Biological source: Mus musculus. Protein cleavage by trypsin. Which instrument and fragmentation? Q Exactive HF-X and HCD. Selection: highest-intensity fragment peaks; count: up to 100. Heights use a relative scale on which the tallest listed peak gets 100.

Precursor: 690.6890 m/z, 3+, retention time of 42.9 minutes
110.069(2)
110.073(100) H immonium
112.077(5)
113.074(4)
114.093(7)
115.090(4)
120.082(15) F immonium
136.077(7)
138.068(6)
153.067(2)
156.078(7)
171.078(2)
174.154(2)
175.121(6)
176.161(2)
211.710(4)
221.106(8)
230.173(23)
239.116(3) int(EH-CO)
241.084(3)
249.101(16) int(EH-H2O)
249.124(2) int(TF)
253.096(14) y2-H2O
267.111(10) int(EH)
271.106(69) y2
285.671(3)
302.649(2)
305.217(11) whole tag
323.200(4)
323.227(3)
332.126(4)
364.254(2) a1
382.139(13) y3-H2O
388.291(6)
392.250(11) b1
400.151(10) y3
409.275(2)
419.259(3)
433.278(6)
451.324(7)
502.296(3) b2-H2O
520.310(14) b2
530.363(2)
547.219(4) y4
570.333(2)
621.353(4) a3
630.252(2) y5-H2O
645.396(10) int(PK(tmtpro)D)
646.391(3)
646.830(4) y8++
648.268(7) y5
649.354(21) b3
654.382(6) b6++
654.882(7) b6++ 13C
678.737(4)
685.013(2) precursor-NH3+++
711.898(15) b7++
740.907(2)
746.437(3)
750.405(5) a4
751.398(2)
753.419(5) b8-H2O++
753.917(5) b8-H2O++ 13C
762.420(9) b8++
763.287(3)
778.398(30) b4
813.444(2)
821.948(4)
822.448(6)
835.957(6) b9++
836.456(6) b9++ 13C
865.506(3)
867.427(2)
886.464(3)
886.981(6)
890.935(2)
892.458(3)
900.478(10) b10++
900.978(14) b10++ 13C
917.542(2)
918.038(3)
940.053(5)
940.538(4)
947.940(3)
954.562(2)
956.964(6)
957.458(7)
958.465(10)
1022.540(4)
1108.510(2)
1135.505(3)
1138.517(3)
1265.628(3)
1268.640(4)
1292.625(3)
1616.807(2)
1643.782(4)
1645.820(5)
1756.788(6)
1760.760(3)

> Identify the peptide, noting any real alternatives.
(tmtpro)-SQEEPK(tmtpro)DTFEHD (confidence 99%)

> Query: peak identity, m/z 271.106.
The peak at m/z 271.106 belongs to y2, i.e. the last 2 residues (HD), charge 1+.